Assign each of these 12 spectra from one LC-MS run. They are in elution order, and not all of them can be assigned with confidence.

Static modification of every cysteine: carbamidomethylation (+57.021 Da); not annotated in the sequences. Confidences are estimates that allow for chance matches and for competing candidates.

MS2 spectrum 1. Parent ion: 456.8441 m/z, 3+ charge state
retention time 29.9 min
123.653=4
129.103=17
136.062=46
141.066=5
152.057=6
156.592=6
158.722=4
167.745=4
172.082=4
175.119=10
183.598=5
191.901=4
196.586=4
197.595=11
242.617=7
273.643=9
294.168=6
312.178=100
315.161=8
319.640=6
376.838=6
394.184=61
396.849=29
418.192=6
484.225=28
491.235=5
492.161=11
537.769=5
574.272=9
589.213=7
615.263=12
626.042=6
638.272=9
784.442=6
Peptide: EGS[Phospho]RPM[Oxidation]MGDHR, highly likely
Matched intensity: 40%
From protein: Scaffold attachment factor B2 (SAFB2, Q14151)
Fragment matches:
  156.592 y2²⁺
  175.119 y1
  242.617 y4²⁺
  294.168 y2-H2O
  312.178 y2
  484.225 y4
  492.161 b4-H2O
  589.213 b5-H2O
  615.263 y5

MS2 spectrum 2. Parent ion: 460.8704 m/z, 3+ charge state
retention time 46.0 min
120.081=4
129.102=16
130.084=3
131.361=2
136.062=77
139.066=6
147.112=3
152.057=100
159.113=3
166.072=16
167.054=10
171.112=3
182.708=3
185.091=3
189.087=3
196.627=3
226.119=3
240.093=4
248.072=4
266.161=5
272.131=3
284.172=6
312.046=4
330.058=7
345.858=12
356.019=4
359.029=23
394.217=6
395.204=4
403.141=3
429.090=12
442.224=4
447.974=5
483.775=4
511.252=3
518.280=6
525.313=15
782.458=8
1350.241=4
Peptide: SCS[Phospho]PSSGIIQHK, highly likely
Matched intensity: 18%
From protein: Zinc finger protein 655 (ZNF655, Q8N720)
Fragment matches:
  129.102 y1-H2O
  130.084 y1-NH3
  147.112 y1
  248.072 b2
  266.161 y2-H2O
  284.172 y2
  395.204 y3-NH3
  483.775 y9²⁺
  518.280 y10-H3PO4²⁺
  525.313 y4
  782.458 y7

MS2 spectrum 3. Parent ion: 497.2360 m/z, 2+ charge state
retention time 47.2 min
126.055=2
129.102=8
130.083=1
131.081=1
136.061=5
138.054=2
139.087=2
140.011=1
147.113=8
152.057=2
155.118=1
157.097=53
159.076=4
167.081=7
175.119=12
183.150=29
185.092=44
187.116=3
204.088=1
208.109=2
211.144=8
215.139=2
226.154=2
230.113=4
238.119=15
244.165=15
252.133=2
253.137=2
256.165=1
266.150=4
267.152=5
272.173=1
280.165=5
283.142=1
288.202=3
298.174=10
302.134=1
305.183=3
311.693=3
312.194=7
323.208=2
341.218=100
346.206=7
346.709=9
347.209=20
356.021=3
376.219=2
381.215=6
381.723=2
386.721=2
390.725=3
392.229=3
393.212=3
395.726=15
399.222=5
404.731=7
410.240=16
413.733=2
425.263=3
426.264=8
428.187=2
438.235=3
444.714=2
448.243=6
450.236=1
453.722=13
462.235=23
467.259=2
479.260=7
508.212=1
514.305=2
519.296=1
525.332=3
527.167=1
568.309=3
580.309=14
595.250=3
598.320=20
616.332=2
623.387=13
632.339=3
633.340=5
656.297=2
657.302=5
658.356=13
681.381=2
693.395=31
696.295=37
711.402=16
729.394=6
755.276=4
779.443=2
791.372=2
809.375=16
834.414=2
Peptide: SPITSS[Phospho]PPK, almost certain
Matched intensity: 59%
From protein: Protein lin-52 homolog (LIN52, Q52LA3)
Fragment matches:
  129.102 y1-H2O
  147.113 y1
  157.097 a2
  167.081 b2-H2O
  183.150 int PI-CO
  185.092 b2
  211.144 int PI
  215.139 int IT
  226.154 y2-H2O
  244.165 y2
  280.165 b3-H2O
  298.174 b3
  312.194 int PIT
  323.208 y3-H2O
  341.218 y3
  381.215 b4-H2O
  399.222 b4
  404.731 y8-H3PO4²⁺
  410.240 y4-H3PO4
  444.714 y8-H2O²⁺
  448.243 p-H3PO4²⁺
  453.722 y8²⁺
  508.212 y4
  595.250 y5
  598.320 y6-H3PO4
  696.295 y6
  711.402 y7-H3PO4
  791.372 y7-H2O
  809.375 y7

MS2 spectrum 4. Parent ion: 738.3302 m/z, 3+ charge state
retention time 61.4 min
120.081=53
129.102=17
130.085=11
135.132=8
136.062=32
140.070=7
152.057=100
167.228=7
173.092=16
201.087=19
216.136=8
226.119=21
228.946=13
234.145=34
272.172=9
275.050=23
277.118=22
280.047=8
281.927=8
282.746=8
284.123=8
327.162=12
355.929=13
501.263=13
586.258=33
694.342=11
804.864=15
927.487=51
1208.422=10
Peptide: EAFEQPQTSST[Phospho]PPRDLDSK, less likely / EAFEQPQTS[Phospho]STPPRDLDSK, less likely / EAFEQPQTSS[Phospho]TPPRDLDSK, less likely / EAFEQPQT[Phospho]SSTPPRDLDSK, less likely
Fragment matches (first sequence):
  120.081 immonium F
  129.102 y1-H2O
  130.085 y1-NH3
  173.092 a2
  201.087 b2
  216.136 y2-H2O
  234.145 y2
  804.864 y14²⁺
  927.487 y8

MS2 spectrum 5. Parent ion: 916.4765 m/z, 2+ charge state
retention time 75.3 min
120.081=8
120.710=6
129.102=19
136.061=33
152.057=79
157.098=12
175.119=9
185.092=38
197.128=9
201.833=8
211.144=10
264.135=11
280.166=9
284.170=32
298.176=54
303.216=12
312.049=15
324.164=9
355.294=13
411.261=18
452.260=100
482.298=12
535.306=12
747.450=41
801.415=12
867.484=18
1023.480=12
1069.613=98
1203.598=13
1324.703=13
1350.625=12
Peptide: SPLLAGGS[Phospho]PPQPVVPAHK, highly likely
Matched intensity: 65%
From protein: Nucleoporin NUP35 (NUP35, Q8NFH5)
Fragment matches:
  129.102 y1-H2O
  157.098 a2
  185.092 b2
  197.128 int PV
  211.144 int PL
  280.166 b3-H2O
  284.170 y2
  298.176 b3
  411.261 b4
  452.260 y4
  482.298 b5
  535.306 y10²⁺
  747.450 y7
  867.484 p-H3PO4²⁺
  1069.613 y10

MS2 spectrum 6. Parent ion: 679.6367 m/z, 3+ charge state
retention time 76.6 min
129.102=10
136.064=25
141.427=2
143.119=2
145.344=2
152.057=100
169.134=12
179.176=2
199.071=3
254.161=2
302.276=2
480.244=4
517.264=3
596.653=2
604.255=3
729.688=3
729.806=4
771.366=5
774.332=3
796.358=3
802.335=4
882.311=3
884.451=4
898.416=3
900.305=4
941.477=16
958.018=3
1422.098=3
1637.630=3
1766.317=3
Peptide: RSDSAS[Phospho]SEPVGIYQGFEK, about even / RSDSASS[Phospho]EPVGIYQGFEK, less likely / RSDS[Phospho]ASSEPVGIYQGFEK, less likely / RS[Phospho]DSASSEPVGIYQGFEK, less likely
From protein: Protein kinase C delta type (PRKCD, Q05655)
Fragment matches (first sequence):
  129.102 y1-H2O
  480.244 y4
  771.366 y6
  796.358 y14²⁺
  802.335 b8-H3PO4
  882.311 b8-H2O
  884.451 y7
  900.305 b8
  941.477 y8

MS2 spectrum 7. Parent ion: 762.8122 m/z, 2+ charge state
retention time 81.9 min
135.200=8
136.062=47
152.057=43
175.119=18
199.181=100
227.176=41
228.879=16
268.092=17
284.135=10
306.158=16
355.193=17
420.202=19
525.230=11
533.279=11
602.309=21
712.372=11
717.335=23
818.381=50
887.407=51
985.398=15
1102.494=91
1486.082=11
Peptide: ILSQS[Phospho]TDS[Phospho]LNMR, more likely than not / ILS[Phospho]QSTDS[Phospho]LNMR, less likely
From protein: Rho guanine nucleotide exchange factor 2 (ARHGEF2, Q92974)
Fragment matches (first sequence):
  175.119 y1
  199.181 a2
  227.176 b2
  306.158 y2
  420.202 y3
  602.309 y5-H3PO4
  717.335 y6-H3PO4
  818.381 y7-H3PO4

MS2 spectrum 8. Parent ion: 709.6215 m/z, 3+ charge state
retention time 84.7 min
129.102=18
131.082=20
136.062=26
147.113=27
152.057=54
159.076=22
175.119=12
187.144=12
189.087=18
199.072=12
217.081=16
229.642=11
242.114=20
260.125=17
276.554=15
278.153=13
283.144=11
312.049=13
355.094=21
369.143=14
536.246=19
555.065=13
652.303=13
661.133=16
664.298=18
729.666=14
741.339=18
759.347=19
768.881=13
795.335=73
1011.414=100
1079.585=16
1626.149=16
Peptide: SATLSS[Phospho]TESTASEMQEEMK, less likely / SATLS[Phospho]STESTASEMQEEMK, less likely / SATLSSTES[Phospho]TASEMQEEMK, less likely / SATLSST[Phospho]ESTASEMQEEMK, less likely
From protein: A-kinase anchor protein 12 (AKAP12, Q02952)
Fragment matches (first sequence):
  129.102 y1-H2O
  131.082 a2
  147.113 y1
  159.076 b2
  189.087 int ST
  199.072 int ES-H2O
  217.081 int ES
  242.114 b3-H2O
  260.125 b3
  278.153 y2
  536.246 y4
  664.298 y5
  759.347 b8-H3PO4
  795.335 y6
  1011.414 y8

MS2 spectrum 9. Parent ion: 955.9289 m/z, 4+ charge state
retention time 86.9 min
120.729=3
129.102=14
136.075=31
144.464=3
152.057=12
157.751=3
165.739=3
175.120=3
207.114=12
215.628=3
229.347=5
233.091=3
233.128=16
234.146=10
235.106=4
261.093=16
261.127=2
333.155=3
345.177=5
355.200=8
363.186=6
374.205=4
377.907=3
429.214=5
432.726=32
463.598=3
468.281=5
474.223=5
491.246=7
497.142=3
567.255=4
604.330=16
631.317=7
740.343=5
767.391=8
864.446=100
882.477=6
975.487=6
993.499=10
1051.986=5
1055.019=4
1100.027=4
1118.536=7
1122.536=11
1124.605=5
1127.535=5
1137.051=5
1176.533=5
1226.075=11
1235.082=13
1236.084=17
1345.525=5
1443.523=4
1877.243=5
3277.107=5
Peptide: YAQGFLPEKLPQQDHTTT[Phospho]TDSEMEEPYLQESK, less likely / YAQGFLPEKLPQQDHT[Phospho]TTTDSEMEEPYLQESK, less likely / YAQGFLPEKLPQQDHTT[Phospho]TTDSEMEEPYLQESK, less likely / YAQGFLPEKLPQQDHTTTT[Phospho]DSEMEEPYLQESK, less likely
From protein: Polyhomeotic-like protein 2 (PHC2, Q8IXK0)
Fragment matches (first sequence):
  129.102 y1-H2O
  136.075 immonium Y
  207.114 a2
  234.146 y2
  235.106 b2
  261.093 int EM
  333.155 int QGF
  345.177 y3-H2O
  355.200 int PEK
  363.186 y3
  374.205 int PYL
  432.726 y7²⁺
  468.281 int LPEK
  474.223 y4-NH3
  491.246 y4
  567.255 b5
  604.330 y5
  767.391 y6
  864.446 y7
  975.487 y8-H2O
  993.499 y8
  1122.536 y9
  1127.535 b20-H3PO4²⁺
  1176.533 b20²⁺

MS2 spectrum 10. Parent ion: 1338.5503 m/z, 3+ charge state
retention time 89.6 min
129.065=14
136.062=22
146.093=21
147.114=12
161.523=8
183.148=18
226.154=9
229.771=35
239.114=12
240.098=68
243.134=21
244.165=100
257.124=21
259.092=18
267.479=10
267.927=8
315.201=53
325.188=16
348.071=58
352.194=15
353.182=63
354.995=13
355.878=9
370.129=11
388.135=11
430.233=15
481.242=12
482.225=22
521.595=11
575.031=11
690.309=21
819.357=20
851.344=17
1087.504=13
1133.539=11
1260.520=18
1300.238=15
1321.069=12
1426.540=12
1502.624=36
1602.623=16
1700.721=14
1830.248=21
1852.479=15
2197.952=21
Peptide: QQLEEEEENFSRPQIDENPLDDNS[Phospho]EEEMEDAPK, more likely than not / QQLEEEEENFS[Phospho]RPQIDENPLDDNSEEEMEDAPK, less likely
From protein: DnaJ homolog subfamily C member 21 (DNAJC21, Q5F1R6)
Fragment matches (first sequence):
  147.114 y1
  226.154 y2-H2O
  239.114 b2-H2O
  240.098 b2-NH3
  243.134 int LE
  244.165 y2
  257.124 b2
  259.092 int EE
  315.201 y3
  325.188 int NPL
  352.194 b3-H2O
  353.182 b3-NH3
  388.135 int EEE
  430.233 y4
  481.242 b4-H2O
  482.225 b4-NH3
  690.309 y6
  819.357 y7
  1260.520 y11-H3PO4
  1502.624 b12-NH3
  1700.721 y15-H3PO4
  1830.248 y31-H3PO4²⁺
  2197.952 b18-H2O

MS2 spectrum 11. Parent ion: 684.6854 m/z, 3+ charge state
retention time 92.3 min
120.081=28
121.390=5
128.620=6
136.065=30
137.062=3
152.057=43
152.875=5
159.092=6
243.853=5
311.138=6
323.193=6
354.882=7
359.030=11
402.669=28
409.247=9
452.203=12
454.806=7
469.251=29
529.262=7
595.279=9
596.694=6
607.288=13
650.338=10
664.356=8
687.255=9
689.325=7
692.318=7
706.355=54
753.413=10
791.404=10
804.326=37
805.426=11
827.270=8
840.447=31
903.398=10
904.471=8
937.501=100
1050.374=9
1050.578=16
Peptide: LHKEMGQLIVQSAEDPEK, about even
Fragment matches:
  452.203 y8²⁺
  469.251 b8²⁺
  903.398 y8
  937.501 b8
  1050.578 b9

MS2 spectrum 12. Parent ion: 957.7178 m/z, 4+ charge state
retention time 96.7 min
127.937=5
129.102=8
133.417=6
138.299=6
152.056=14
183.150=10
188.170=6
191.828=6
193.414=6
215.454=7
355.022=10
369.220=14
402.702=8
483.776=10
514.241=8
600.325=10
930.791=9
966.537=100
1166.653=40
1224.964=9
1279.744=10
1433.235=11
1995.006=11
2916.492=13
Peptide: GTPLGTPATS[Phospho]PPPAPLCHSDDYVHISLPQATVTPPR, less likely / GTPLGT[Phospho]PATSPPPAPLCHSDDYVHISLPQATVTPPR, less likely / GT[Phospho]PLGTPATSPPPAPLCHSDDYVHISLPQATVTPPR, less likely
Fragment matches (first sequence):
  369.220 b4
  483.776 y9²⁺
  966.537 y9
  1166.653 y11
  1279.744 y12
  1433.235 y26²⁺

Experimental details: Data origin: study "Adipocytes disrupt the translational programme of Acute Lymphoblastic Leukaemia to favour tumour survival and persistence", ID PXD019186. Taxonomy: Homo sapiens. Sample conditions: strain: Nalm-6; material: leukaemia cells isolated from co-culture; health: acute lymphoblastic leukaemia; medium: RPMI 1640 with 10% FBS; extract: phosphopeptides (TiO2 enrichment). Digestion was done with trypsin. The data come from Q Exactive.